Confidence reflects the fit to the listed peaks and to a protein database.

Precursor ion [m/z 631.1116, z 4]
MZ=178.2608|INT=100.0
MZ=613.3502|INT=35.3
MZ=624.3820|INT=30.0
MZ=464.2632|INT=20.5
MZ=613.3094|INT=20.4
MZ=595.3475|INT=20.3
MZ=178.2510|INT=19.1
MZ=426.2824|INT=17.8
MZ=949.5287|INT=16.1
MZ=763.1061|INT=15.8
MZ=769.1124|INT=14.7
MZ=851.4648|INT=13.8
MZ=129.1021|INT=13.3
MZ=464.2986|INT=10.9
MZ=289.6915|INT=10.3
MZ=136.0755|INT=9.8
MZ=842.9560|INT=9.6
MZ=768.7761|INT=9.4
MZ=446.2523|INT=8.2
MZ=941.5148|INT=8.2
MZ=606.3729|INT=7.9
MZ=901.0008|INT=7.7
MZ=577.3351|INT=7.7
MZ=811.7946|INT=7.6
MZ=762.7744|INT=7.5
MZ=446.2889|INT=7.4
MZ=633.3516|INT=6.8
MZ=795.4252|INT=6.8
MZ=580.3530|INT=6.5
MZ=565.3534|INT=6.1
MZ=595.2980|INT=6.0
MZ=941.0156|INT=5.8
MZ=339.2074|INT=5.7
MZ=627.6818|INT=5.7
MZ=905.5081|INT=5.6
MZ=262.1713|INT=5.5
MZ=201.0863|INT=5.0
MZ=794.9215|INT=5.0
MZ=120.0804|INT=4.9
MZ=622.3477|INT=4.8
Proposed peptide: VRAVPTPVITWRKVTKSPEGTQA (good, 90%)
Mods: none
Calculated monoisotopic mass: 2520.4176 Da
Precursor mass error: -0.1 ppm
Bond coverage: 7 of 22
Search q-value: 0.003
Peaks accounted for:
794.9215 → y14++
851.4648 → y15++
901.0008 → y16++
949.5287 → y17++
633.3516 → y17+++
426.2824 → b4
262.1713 → b5++
624.3820 → b6
768.7761 → b21+++
201.0863 → y2-NH3
842.9560 → y15-NH3++
941.0156 → y17-NH3++
120.0804 → b2-NH3++
606.3729 → b6-H2O
769.1124 → b21+++ isotope
795.4252 → y14++ isotope
941.5148 → y17-NH3++ isotope

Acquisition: The specimen is from Homo sapiens. No digest: the peptides were measured without adding a protease. Precursors were fragmented using HCD; instrument: Orbitrap Fusion Lumos.